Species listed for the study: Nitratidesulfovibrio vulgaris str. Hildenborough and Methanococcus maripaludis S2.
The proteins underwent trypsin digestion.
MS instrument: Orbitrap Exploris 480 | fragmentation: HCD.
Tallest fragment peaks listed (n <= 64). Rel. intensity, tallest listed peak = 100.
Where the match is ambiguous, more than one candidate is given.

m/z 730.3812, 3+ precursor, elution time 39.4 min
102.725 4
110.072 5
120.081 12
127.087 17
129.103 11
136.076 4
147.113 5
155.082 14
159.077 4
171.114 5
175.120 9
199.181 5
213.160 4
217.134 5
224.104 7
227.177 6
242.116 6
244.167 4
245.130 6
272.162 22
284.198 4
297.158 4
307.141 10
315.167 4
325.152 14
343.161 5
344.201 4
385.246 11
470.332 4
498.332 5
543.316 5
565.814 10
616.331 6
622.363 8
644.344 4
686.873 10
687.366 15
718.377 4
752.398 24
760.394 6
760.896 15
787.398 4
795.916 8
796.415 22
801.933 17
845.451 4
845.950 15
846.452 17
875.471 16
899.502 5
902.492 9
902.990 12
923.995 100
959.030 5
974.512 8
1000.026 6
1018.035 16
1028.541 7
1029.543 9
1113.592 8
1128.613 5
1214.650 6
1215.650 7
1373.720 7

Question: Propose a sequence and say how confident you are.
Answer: GPSTPFVMELPPYRLPTMR
Reliability: high

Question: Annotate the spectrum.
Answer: 175.120: y1, 565.814: y9++, 622.363: y10++, 686.873: y11++, 752.398: y12++, 801.933: y13++, 875.471: y14++, 923.995: y15++, 974.512: y16++, 1018.035: y17++, 155.082: b2, 242.116: b3, 343.161: b4, 1113.592: y9-NH3, 224.104: b3-H2O, 325.152: b4-H2O, 127.087: a2, 315.167: a4, 217.134: int PF-CO, 245.130: int PF, 344.201: int PFV, 120.081: imm. F, 136.076: imm. Y
Likely co-fragmented peptide: TGILLVAFGTSVEEARPALDK (3+, m/z 729.74): 147.113: y1, 159.077: b2, 272.162: b3, 385.246: b4, 498.332: b5, 543.316: y5, 899.502: y8, 1028.541: y9, 1214.650: y11